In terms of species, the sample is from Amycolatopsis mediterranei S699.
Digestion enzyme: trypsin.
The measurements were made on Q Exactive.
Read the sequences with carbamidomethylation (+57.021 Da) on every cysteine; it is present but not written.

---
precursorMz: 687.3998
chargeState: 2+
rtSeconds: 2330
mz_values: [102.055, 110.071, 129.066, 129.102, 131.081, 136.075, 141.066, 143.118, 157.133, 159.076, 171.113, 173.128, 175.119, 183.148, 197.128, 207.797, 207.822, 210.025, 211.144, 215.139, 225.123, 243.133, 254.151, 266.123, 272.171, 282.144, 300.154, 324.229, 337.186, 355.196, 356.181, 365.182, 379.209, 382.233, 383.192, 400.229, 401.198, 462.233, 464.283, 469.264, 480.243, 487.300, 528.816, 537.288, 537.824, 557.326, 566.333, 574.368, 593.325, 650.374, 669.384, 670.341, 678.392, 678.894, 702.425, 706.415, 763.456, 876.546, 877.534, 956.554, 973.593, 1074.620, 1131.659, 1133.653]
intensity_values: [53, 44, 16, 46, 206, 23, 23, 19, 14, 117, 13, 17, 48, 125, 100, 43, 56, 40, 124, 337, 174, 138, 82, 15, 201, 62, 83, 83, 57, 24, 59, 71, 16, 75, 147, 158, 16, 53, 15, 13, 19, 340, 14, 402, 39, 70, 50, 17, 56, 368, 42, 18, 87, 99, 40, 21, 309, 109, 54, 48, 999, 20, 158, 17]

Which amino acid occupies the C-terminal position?
Arginine, symbol R.

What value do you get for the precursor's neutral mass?
It is 1372.785 Da, since (m/z − 1.00728) × 2 gives that value.

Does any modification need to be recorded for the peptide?
The answer is no.

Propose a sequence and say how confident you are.
ELGTPLLIHQPR
Chance of being right: 0.99
Lower-ranked matches: none

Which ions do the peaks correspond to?
a1 102.06, imm(H) 110.07, int GT-CO 131.08, int GT-H2O 141.07, int LG-CO 143.12, int GT 159.08, int LG 171.11, y1 175.12, int PL-CO 183.15, int PL 211.14, a2 215.14, b2-H2O 225.12, b2 243.13, int HQ 266.12, y2 272.17, b3-H2O 282.14, b3 300.15, int PLL 324.23, int IHQ 379.21, y6^2 382.23, b4-H2O 383.19, y3 400.23, b4 401.20, b5-H2O 480.24, y8^2 487.30, y9-H2O^2 528.82, y4 537.29, y9^2 537.82, y10-H2O^2 557.33, y10^2 566.33, int PLLIH 574.37, b6-H2O 593.33, y5 650.37, precursor-H2O^2 678.39, precursor-H2O^2+i 678.89, int PLLIHQ 702.43, b7-H2O 706.42, y6 763.46, y7 876.55, b9-H2O 956.55, y8 973.59, y10 1131.66

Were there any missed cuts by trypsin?
It has none.

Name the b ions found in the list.
b2, b3 and b4.

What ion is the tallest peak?
Identity of m/z 973.593: y8 - the last 8 residues (PLLIHQPR), charge 1+.

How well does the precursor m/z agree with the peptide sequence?
Against the calculated m/z of 687.3986, the error is +1.7 ppm.